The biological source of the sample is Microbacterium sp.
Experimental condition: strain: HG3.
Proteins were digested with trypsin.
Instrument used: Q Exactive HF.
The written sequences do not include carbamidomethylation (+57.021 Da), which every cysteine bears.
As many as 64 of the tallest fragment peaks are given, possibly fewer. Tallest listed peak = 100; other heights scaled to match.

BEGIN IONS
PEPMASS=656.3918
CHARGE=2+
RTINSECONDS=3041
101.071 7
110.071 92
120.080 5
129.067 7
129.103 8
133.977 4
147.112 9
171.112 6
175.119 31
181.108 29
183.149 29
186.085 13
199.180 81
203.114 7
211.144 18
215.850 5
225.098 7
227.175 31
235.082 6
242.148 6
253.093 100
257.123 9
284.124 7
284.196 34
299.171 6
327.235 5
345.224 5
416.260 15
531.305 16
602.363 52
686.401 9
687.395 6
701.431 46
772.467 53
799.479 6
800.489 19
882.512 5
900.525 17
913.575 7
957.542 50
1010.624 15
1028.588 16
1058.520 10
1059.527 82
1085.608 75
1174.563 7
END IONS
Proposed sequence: LLGAGQAVSVAAVR
Probability: 99%
Modifications: none
Molecular formula: C57H102N18O17
Monoisotopic mass: 1310.7670 Da
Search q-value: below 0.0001
Observed mass: 1310.769 Da
Fragment matches: a(2) = 199.180 | y(12) = 1085.608 | y(8) = 772.467 | y(6) = 602.363 | y(10) = 957.542 | y(7) = 701.431 | b(3) = 284.196 | y(1) = 175.119 | b(2) = 227.175 | y(9) = 900.525 | y(11) = 1028.588 | y(4) = 416.260 | int. AGQ = 257.123 | int. GA = 129.067 | Q immonium = 101.071 | int. LG = 171.112 | int. QAV = 299.171 | int. LGA = 242.148 | y(9)-H2O = 882.512 | y(3) = 345.224